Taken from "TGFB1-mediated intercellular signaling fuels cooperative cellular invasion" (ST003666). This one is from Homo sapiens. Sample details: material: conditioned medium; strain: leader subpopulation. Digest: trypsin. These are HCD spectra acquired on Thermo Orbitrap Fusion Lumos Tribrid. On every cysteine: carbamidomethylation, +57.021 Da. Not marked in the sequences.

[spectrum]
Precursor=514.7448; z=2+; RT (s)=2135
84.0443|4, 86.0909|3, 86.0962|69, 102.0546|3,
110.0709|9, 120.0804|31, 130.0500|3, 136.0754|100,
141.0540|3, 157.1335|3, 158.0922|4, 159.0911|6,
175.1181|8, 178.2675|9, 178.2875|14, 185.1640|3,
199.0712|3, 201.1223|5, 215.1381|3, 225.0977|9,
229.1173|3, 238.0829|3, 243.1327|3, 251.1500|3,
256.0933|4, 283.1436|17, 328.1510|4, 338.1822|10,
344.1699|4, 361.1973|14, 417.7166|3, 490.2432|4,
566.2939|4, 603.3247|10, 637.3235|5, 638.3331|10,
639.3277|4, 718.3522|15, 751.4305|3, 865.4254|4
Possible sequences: {"YFDIEWR": "99%"}
Mods: none
Calculated mass: 1027.4763 Da
Mass error: -1.2 ppm
Bonds covered: 6 of 6
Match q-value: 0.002
Protein: Fascin (FSCN1, Q16658)
Residues: 335-341
Precursor neutral mass: 1027.475 Da
Peptide ends: one end was not made by the enzyme
Residues whose order the peaks leave open: none
Labelled peaks:
imm. E-H2O 84.0443
imm. L/I 86.0962
imm. E 102.0546
imm. F 120.0804
imm. Y 136.0754
y1-NH3 158.0922
imm. W 159.0911
y1 175.1181
internal-DI-CO 201.1223
internal-IE-CO 215.1381
internal-DI 229.1173
internal-IE 243.1327
a2 283.1436
y2-NH3 344.1699
y2 361.1973
y3 490.2432
y4 603.3247
y5 718.3522
y6 865.4254